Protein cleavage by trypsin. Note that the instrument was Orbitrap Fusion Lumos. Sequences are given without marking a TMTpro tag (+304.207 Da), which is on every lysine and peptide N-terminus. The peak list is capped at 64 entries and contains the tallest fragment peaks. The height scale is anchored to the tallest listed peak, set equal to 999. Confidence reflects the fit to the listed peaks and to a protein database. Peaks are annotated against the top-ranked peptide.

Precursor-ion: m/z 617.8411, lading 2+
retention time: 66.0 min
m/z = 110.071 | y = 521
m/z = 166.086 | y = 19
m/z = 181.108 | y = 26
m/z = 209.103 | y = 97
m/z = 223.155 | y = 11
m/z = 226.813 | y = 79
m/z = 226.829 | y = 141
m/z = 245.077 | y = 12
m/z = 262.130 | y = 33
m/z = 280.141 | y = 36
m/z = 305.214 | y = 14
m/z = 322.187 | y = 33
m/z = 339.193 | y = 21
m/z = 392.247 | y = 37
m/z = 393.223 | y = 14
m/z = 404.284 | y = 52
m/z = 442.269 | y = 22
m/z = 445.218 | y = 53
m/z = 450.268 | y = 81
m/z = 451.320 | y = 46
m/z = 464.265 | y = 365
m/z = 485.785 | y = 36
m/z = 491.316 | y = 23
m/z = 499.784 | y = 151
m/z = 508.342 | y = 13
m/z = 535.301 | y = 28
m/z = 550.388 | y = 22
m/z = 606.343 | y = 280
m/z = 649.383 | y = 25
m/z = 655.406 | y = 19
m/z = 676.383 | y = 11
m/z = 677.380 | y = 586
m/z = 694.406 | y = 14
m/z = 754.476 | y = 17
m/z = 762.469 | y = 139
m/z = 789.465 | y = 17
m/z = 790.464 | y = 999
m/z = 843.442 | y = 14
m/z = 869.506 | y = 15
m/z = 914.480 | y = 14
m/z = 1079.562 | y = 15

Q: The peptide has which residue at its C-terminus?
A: F (phenylalanine).

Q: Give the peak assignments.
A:
b(5): 790.464
b(4): 677.380
immonium H: 110.071
b(6)(2+): 464.265
b(3): 606.343
b(7)(2+): 499.784
a(5): 762.469
int HA: 209.103
y(4): 445.218
b(1): 392.247
int HAA: 280.141
int ALH: 322.187
b(8)(2+): 535.301
int HA-CO: 181.108
a(4): 649.383
b(2): 491.316
y(1): 166.086
cleaved tag: 305.214
y(8): 843.442
int ALHA: 393.223

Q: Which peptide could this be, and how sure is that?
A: SVDALHAAF 99%